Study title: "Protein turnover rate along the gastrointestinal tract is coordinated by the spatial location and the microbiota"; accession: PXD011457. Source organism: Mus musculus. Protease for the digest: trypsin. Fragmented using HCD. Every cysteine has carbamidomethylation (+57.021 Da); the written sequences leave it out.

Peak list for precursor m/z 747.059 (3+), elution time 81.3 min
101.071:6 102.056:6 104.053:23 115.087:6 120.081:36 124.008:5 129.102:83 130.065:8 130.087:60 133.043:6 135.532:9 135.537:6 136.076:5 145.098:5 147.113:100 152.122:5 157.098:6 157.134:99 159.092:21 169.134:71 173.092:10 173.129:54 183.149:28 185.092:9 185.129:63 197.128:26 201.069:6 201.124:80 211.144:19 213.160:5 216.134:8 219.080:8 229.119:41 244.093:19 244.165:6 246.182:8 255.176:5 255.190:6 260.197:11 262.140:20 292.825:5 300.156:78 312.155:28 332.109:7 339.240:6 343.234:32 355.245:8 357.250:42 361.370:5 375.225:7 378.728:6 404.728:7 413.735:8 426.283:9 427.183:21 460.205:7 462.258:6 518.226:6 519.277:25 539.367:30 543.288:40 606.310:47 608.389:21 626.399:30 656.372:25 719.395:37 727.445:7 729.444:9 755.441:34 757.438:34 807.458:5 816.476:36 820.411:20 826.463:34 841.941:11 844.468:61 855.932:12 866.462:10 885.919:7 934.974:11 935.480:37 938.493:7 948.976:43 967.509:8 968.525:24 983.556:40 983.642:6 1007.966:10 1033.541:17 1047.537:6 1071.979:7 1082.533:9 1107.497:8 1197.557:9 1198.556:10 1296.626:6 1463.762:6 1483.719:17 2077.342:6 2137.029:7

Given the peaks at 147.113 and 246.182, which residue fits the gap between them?
Spacing 99.069 -> valine (V), residue mass 99.068.

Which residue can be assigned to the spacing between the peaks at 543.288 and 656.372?
The separation is 113.084, consistent with leucine or isoleucine (L/I) at residue mass 113.084.

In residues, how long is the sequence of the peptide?
It has 19 residues.

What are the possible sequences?
RSLADLVLDQCPDRAWPVK 99%

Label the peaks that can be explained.
immonium Q	101.071
y1-H2O	129.102
y1-NH3	130.087
immonium C(cam)	133.043
y1	147.113
immonium W	159.092
y2	246.182
internal LAD	300.156
y3	343.234
y6++	378.728
b5	543.288
b6	656.372
a7	727.445
b7	755.441
b14++	820.411
b15++	855.932
b16++	948.976
y8	968.525
b9	983.556
b13	1483.719

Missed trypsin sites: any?
2: after R1 and R14.

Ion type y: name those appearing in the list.
y1, y2, y3, y6 and y8.

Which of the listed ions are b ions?
b5, b6, b7, b9, b13, b14, b15 and b16.